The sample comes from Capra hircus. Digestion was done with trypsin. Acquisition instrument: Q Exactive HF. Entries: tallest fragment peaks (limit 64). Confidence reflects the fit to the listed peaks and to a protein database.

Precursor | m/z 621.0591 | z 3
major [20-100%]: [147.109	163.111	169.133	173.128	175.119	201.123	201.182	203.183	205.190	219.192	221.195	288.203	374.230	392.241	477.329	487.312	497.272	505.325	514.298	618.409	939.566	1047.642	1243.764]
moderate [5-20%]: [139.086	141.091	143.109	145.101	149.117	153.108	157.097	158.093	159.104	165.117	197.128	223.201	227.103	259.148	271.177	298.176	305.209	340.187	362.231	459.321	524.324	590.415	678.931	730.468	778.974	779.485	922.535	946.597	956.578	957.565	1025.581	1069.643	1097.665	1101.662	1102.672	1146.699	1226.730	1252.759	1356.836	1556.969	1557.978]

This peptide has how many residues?
The peptide has 11 residues.

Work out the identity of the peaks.
mz,ion
175.119,y1 +R
288.203,y2 +I
514.298,y4 +PE
946.597,y5 +K(+304.21)
1047.642,y6 +T
524.324,y6^2+
1146.699,y7 +V
1243.764,y8 +P
1356.836,y9 +L
678.931,y9^2+
392.241,b1 +(+304.21)-S
505.325,b2 +L
618.409,b3 +L
158.093,y1-17
271.177,y2-17
497.272,y4-17
1226.730,y8-17
487.312,b2-18
1556.969,b9-17
778.974,b9-17^2+
477.329,a2
590.415,a3
169.133,internal PV-28
173.128,internal VT-28
197.128,internal PV
201.123,internal VT
227.103,internal PE
298.176,internal PVT
340.187,internal PEI
305.209,tag ion
1557.978,b9-17 M+1

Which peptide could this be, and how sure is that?
(+304.21)-SLLPVTK(+304.21)PEIR (very high, 99%)

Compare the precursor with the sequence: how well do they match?
m/z calculated: 621.0625. Resulting error: -5.5 ppm.

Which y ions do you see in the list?
y1, y2, y4, y5, y6, y7, y8 and y9.

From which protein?
Complement C5 (A0A8C2PES8), residues 756 to 766 (other genes whose proteins hold it: 1).